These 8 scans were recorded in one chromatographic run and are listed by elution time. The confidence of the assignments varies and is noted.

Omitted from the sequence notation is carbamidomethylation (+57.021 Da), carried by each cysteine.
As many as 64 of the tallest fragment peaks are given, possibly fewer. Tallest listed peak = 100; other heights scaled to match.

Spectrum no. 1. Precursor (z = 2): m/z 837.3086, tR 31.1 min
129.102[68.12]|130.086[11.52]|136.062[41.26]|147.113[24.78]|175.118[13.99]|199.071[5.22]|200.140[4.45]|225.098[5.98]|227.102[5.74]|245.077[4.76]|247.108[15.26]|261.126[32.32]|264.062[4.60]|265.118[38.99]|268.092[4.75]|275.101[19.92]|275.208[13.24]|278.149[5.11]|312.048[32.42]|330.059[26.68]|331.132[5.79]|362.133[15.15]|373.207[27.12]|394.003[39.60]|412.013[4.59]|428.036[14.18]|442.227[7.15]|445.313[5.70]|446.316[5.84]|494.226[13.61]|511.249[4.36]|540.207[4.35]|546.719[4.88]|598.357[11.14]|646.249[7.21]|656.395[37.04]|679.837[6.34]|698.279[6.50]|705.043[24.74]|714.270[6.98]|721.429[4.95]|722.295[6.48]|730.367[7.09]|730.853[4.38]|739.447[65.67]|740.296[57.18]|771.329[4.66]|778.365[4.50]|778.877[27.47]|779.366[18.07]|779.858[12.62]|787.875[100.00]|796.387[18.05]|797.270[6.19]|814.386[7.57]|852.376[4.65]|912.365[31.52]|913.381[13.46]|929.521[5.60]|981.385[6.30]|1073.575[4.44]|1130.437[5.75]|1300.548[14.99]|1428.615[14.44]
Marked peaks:
| m/z | ion |
|---|---|
| 147.113 | y1 +K |
| 373.207 | y3 +PE |
| 540.207 | y4 +S(ph) |
| 714.270 | y6 +SS |
| 912.365 | y8 +PT |
| 129.102 | y1-18 |
| 130.086 | y1-17 |
| 442.227 | y4-98 |
| 814.386 | y8-98 |
| 981.385 | y9-98 |
| 275.101 | b2-18 |
| 362.133 | b3-18 |
| 265.118 | a2 |
Plausible peptides:
1. EYSSQS(ph)PTSSS(ph)PEK, likely
2. EYSS(ph)QSPTSSS(ph)PEK, unlikely
Precursor neutral mass: 1672.603 Da

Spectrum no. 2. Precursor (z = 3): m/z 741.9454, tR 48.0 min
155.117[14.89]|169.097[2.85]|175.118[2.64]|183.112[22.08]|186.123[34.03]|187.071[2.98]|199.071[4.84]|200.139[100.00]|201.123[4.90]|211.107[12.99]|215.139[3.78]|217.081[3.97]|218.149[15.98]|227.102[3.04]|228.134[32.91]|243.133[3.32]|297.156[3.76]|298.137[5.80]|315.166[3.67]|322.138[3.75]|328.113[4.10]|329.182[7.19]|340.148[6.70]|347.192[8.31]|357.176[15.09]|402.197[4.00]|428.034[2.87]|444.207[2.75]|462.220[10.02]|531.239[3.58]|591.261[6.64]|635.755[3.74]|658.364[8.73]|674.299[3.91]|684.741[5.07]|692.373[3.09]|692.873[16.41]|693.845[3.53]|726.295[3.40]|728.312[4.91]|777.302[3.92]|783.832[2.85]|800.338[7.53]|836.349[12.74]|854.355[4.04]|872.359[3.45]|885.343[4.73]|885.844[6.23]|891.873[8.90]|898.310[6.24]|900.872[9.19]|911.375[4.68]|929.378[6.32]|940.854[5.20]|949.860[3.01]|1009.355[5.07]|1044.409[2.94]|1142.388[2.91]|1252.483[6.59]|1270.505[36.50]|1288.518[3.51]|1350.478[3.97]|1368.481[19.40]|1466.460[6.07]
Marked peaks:
| m/z | ion |
|---|---|
| 218.149 | y2 +AK |
| 347.192 | y3 +E |
| 462.220 | y4 +D |
| 591.261 | y5 +E |
| 1466.460 | y12 |
| 228.134 | b2 +NL |
| 357.176 | b3 +E |
| 444.207 | b4 +S |
| 201.123 | y2-17 |
| 674.299 | y6-98 |
| 898.310 | y8-98 |
| 1142.388 | y10-98 |
| 1368.481 | y12-98 |
| 684.741 | y12-98^2+ |
| 777.302 | y14-98^2+ |
| 885.343 | y16-98^2+ |
| 949.860 | y17-98^2+ |
| 211.107 | b2-17 |
| 340.148 | b3-17 |
| 200.139 | a2 |
| 329.182 | a3 |
| 186.123 | int(GK) |
| 187.071 | int(EG) |
| 199.071 | int(ES-18) |
| 215.139 | int(LE-28) |
| 217.081 | int(ES) |
| 227.102 | int(PE) |
| 243.133 | int(LE) |
| 297.156 | int(EGK-18) |
| 315.166 | int(EGK) |
| 402.197 | int(SEGK) |
| 885.844 | y16-98^2+ iso1 |
Plausible peptides:
1. NLESEGKPEDEGS(ph)T(ph)EDEAK, confident
Cleavages seen: 8 of 18
Species: Macaca mulatta
Precursor neutral mass: 2222.814 Da

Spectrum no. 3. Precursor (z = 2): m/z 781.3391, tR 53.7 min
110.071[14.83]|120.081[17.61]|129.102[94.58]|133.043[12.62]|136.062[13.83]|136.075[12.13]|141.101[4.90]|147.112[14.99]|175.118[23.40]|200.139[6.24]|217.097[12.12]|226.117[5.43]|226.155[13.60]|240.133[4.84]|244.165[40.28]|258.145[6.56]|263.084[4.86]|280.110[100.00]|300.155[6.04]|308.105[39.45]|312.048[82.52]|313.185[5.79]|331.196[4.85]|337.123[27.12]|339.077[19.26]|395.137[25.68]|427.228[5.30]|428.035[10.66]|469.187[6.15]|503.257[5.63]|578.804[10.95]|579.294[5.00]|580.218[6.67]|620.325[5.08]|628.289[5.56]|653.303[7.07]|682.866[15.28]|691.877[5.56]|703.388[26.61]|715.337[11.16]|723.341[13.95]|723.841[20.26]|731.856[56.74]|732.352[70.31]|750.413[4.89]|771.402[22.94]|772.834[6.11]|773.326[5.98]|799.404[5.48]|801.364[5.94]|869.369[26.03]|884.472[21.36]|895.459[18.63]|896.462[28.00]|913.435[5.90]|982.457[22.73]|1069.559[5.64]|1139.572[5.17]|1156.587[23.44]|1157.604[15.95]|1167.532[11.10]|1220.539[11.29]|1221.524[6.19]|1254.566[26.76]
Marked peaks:
| m/z | ion |
|---|---|
| 147.112 | y1 +K |
| 244.165 | y2 +P |
| 653.303 | y5 +KNS(ph) |
| 869.369 | y7 +SE |
| 982.457 | y8 +L |
| 1167.532 | y10 +GQ |
| 1254.566 | y11 +S |
| 308.105 | b2 +CF |
| 395.137 | b3 +S |
| 580.218 | b5 +GQ |
| 129.102 | y1-18 |
| 226.155 | y2-18 |
| 313.185 | y3-98 |
| 427.228 | y4-98 |
| 771.402 | y7-98 |
| 884.472 | y8-98 |
| 1069.559 | y10-98 |
| 1156.587 | y11-98 |
| 578.804 | y11-98^2+ |
| 1220.539 | b11-98 |
| 133.043 | a1 |
| 280.110 | a2 |
| 732.352 | p-98^2+ |
| 240.133 | int(EK-18) |
| 258.145 | int(EK) |
| 120.081 | imm F |
Plausible peptides:
1. CFSGQLSEKNS(ph)PK, confident
Cleavages seen: 7 of 12
Precursor neutral mass: 1560.664 Da

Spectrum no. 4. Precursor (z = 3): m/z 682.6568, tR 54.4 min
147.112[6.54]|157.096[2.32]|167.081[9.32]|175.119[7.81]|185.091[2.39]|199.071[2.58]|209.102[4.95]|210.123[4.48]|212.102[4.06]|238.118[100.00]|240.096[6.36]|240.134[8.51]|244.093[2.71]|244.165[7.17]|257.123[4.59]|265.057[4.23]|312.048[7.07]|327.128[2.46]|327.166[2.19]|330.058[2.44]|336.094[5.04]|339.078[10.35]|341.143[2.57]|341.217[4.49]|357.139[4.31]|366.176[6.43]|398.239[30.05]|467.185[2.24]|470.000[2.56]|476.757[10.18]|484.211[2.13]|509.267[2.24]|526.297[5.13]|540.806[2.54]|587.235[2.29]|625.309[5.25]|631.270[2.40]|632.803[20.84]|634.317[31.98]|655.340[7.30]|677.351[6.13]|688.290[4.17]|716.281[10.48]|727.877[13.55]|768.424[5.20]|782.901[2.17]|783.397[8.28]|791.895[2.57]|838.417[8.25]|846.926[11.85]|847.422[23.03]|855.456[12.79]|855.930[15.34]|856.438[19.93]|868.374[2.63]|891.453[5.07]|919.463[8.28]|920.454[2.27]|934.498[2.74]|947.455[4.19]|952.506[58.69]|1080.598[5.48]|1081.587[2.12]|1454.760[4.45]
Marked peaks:
| m/z | ion |
|---|---|
| 147.112 | y1 +K |
| 244.165 | y2 +P |
| 398.239 | y4 +PG |
| 526.297 | y5 +Q |
| 655.340 | y6 +E |
| 768.424 | y7 +L |
| 855.456 | y8 +S |
| 952.506 | y9 +P |
| 476.757 | y9^2+ |
| 1080.598 | y10 +K |
| 540.806 | y10^2+ |
| 677.351 | y13^2+ +GSE |
| 727.877 | y14^2+ +T |
| 855.930 | y16^2+ +QQ |
| 891.453 | y17^2+ +A |
| 265.057 | b2 +S(ph)P |
| 336.094 | b3 +A |
| 509.267 | y5-17 |
| 934.498 | y9-18 |
| 782.901 | y15-18^2+ |
| 783.397 | y15-17^2+ |
| 846.926 | y16-18^2+ |
| 847.422 | y16-17^2+ |
| 167.081 | b2-98 |
| 238.118 | b3-98 |
| 366.176 | b4-98 |
| 868.374 | b9-98 |
| 157.096 | int(PS-28) |
| 185.091 | int(PS) |
| 257.123 | int(QQ) |
| 856.438 | y16^2+ iso1 |
Plausible peptides:
1. S(ph)PAQQTGSEKPSLEQPGPK, confident
Cleavages seen: 13 of 18
Precursor neutral mass: 2044.949 Da

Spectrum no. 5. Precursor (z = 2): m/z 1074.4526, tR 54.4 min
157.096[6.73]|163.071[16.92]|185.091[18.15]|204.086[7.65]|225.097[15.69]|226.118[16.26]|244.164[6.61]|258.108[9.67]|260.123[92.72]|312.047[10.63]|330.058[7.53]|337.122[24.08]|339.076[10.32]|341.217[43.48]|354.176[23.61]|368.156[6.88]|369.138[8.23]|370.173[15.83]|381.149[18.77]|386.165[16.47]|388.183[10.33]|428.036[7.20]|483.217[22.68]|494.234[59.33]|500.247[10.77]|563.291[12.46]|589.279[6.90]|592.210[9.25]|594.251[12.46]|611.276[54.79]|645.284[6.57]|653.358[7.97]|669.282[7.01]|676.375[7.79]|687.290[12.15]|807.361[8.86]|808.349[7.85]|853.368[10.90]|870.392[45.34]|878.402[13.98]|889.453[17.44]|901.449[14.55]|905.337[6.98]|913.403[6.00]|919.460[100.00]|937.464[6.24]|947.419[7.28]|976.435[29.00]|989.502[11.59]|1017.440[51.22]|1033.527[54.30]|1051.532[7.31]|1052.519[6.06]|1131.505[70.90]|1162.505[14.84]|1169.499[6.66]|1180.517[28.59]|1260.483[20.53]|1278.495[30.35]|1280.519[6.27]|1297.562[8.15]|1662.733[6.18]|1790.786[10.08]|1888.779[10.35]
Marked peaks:
| m/z | ion |
|---|---|
| 163.071 | y2 +SG |
| 260.123 | y3 +P |
| 388.183 | y4 +Q |
| 645.284 | y6 +QE |
| 870.392 | y8 +PQ |
| 592.210 | b5 |
| 905.337 | b8 +PSE |
| 1278.495 | b12 |
| 1888.779 | b17 |
| 370.173 | y4-18 |
| 853.368 | y8-17 |
| 381.149 | b4-98 |
| 494.234 | b5-98 |
| 807.361 | b8-98 |
| 878.402 | b9-98 |
| 483.217 | b10-98^2+ |
| 1180.517 | b12-98 |
| 1260.483 | b12-18 |
| 1662.733 | b16-98 |
| 1790.786 | b17-98 |
| 354.176 | int(QPQ) |
| 368.156 | int(QQE-18) |
| 386.165 | int(QQE) |
| 611.276 | int(PQQEQ) |
Plausible peptides:
1. S(ph)SHSLPSEASSQPQQEQPSG, possible
2. SSHS(ph)LPSEASSQPQQEQPSG, possible
3. SS(ph)HSLPSEASSQPQQEQPSG, unlikely
Species: Macaca mulatta
Precursor neutral mass: 2146.891 Da

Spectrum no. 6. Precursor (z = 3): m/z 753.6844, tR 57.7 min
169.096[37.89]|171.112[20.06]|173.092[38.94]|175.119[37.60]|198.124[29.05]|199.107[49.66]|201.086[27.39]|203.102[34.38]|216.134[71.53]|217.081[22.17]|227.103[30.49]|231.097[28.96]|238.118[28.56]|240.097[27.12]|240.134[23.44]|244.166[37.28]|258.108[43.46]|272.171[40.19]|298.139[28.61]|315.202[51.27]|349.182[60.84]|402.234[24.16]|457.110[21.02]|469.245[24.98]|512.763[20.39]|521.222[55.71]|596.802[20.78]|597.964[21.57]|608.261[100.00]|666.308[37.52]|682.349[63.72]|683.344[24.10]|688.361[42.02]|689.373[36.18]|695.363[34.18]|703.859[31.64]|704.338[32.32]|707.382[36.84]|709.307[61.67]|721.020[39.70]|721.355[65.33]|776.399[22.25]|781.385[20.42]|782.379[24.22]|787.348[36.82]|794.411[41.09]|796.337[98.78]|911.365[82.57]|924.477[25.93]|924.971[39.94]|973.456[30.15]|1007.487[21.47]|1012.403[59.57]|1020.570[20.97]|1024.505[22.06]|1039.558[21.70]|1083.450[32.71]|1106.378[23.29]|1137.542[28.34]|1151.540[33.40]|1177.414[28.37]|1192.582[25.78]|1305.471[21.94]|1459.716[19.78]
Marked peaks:
| m/z | ion |
|---|---|
| 315.202 | y3 +PAK |
| 787.348 | y7 |
| 216.134 | b2 +SK |
| 469.245 | b8^2+ |
| 1024.505 | b9 +S |
| 512.763 | b9^2+ |
| 596.802 | b11^2+ +PA |
| 689.373 | y7-98 |
| 1137.542 | y11-98 |
| 973.456 | y18-98^2+ |
| 198.124 | b2-18 |
| 199.107 | b2-17 |
| 1007.487 | b9-17 |
| 721.020 | p-98^3+ |
| 721.355 | p-98^3+ iso1 |
Plausible peptides:
1. SKSQQQLHSPALS(ph)PAHS(ph)PAK, probable
Cleavages seen: 6 of 19
Precursor neutral mass: 2258.031 Da

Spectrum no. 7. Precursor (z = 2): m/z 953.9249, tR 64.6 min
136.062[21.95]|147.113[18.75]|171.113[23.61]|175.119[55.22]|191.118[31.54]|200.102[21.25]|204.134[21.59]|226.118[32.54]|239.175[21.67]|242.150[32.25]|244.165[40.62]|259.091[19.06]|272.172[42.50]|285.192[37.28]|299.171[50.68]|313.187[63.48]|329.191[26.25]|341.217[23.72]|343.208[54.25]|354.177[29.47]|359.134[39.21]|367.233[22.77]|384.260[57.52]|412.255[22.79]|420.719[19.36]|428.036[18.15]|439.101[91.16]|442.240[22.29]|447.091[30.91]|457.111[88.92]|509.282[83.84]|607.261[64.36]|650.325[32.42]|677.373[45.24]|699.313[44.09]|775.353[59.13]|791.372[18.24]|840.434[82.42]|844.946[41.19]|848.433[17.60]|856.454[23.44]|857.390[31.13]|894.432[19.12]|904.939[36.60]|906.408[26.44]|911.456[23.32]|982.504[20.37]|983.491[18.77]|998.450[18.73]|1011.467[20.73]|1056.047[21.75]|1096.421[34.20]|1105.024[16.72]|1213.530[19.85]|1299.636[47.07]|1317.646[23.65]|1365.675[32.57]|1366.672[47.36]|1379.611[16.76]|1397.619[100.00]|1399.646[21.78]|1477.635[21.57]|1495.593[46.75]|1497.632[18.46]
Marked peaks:
| m/z | ion |
|---|---|
| 175.119 | y1 +R |
| 343.208 | y3 +PA |
| 607.261 | y5 +PS(ph) |
| 775.353 | y7 +PA |
| 1096.421 | y10 +GPS(ph) |
| 1495.593 | y15 |
| 171.113 | b2 +VA |
| 242.150 | b3 +A |
| 299.171 | b4 +G |
| 412.255 | b5 +L |
| 509.282 | y5-98 |
| 677.373 | y7-98 |
| 998.450 | y10-98 |
| 1213.530 | y13-98 |
| 699.313 | y15-98^2+ |
| 384.260 | a5 |
| 904.939 | p-98^2+ |
| 200.102 | int(AAG) |
| 226.118 | int(AGP) |
| 313.187 | int(AAGL) |
Plausible peptides:
1. VAAGLPSGSAGPS(ph)PAPS(ph)PAR, confident
Cleavages seen: 9 of 19
Species: Macaca mulatta
Precursor neutral mass: 1905.835 Da

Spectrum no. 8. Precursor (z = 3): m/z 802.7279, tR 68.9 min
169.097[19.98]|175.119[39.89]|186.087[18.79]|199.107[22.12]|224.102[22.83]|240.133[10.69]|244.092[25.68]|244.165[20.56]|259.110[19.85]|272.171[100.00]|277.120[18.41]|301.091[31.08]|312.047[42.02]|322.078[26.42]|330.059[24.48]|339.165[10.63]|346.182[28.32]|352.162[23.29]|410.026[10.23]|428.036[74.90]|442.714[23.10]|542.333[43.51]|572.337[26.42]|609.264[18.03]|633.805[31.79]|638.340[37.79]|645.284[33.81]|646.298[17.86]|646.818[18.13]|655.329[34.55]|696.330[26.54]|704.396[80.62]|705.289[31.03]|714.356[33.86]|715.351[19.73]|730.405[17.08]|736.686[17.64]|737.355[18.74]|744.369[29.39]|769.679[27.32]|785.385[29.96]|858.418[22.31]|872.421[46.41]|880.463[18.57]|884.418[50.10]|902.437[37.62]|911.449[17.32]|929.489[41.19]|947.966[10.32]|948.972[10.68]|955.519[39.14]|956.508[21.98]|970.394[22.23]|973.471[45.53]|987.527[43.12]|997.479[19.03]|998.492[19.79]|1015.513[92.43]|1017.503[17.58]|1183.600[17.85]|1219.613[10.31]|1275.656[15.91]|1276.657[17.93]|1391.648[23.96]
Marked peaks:
| m/z | ion |
|---|---|
| 542.333 | y5 |
| 730.405 | y7 +ST |
| 955.519 | y9 +PQ |
| 1391.648 | y13 |
| 696.330 | y13^2+ |
| 645.284 | b7 |
| 744.369 | b8 +V |
| 902.437 | b10 +GT |
| 1015.513 | b11 +L |
| 1183.600 | b13 +PA |
| 872.421 | y17-18^2+ |
| 884.418 | b10-18 |
| 442.714 | b10-18^2+ |
| 998.492 | b11-17 |
| 244.092 | int(GAD) |
Plausible peptides:
1. SRGADSAVGTLPATS(ph)PQSTPVQAK, probable
2. SRGADSAVGTLPAT(ph)SPQSTPVQAK, unlikely
Cleavages seen: 8 of 23
Species: Macaca mulatta
Precursor neutral mass: 2405.162 Da

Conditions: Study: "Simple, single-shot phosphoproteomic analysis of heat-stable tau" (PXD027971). The study covers Macaca mulatta and Rattus norvegicus. Recorded for this sample: material: dorsolateral prefrontal cortex; time: 25.3 years of age; age group: aged; extract: heat-stable fraction, TiO2 phosphopeptide enrichment. The proteins had been digested by trypsin. Which instrument? Q Exactive.